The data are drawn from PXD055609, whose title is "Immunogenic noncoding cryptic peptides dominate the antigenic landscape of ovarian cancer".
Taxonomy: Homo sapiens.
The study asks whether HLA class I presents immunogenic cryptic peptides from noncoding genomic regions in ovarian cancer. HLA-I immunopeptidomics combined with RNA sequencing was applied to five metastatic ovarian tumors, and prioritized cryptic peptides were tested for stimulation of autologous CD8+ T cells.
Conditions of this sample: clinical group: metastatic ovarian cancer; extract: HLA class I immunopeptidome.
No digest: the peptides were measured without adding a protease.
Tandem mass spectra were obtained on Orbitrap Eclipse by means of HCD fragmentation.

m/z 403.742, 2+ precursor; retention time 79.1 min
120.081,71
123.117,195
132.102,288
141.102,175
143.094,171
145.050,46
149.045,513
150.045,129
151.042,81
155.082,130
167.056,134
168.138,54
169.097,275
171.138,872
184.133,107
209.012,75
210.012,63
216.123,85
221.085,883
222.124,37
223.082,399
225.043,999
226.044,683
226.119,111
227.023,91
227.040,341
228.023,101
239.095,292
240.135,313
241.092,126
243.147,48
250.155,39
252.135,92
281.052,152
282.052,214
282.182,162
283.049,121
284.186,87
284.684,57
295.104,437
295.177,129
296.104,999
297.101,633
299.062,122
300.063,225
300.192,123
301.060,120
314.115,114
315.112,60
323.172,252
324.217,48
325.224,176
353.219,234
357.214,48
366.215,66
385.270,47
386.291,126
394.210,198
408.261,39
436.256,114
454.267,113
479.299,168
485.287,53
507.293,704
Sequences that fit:
1) APALPGPAL | 95%
Elemental formula: C38H63N9O10
Calculated monoisotopic mass: 805.4698 Da
Share of listed intensity explained: 20%
Backbone bonds with an ion: 6 of 8
Neutral mass: 805.469 Da
Explained peaks:
mz,ion
132.102,y1
300.192,y3
357.214,y4
454.267,y5
169.097,b2
240.135,b3
353.219,b4
507.293,b6
282.182,y3-H2O
222.124,b3-H2O
141.102,a2
325.224,a4
479.299,a6